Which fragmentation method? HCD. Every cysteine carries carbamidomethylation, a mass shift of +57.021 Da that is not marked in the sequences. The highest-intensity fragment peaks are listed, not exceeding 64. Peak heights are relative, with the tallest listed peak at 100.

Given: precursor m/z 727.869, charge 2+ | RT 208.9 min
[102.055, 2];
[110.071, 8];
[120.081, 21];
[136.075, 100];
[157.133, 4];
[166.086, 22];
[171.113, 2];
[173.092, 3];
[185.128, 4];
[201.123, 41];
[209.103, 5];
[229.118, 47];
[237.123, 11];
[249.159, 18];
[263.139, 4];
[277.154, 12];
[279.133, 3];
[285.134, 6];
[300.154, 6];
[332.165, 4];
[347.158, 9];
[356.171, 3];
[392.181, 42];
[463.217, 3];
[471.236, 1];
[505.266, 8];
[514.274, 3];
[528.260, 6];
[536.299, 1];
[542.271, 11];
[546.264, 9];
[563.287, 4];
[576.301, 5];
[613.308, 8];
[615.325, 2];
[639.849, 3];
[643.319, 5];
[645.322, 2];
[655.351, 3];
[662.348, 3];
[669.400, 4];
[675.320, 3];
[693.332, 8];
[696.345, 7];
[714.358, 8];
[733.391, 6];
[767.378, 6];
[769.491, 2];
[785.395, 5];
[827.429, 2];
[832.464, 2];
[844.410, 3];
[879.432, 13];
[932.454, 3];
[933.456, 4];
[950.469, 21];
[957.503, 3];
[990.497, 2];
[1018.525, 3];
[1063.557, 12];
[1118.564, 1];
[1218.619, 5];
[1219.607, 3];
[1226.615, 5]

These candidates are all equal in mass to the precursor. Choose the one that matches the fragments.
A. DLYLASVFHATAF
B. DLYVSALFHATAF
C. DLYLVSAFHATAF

A, that is, DLYLASVFHATAF.

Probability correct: 99%
Fragment annotation: immonium Y (136.08), b2 (229.12), b3 (392.18), a2 (201.12), y1 (166.09), immonium F (120.08), y9 (950.47), internal-LY-28 (249.16), y8 (879.43), y10 (1063.56), internal-LY (277.15), y2 (237.12), y5 (546.26), y6 (693.33), b4 (505.27), immonium H (110.07), y5-18 (528.26), internal-FH (285.13), b5 (576.30), b11 (1218.62), y11 (1226.62), internal-HA (209.10), internal-LA-28 (157.13), y9-18 13C (933.46), internal-LA (185.13), y9-18 (932.45), internal-FHA (356.17), internal-AT (173.09), y6-18 (675.32), b12^2 (645.32), internal-SVFH (471.24)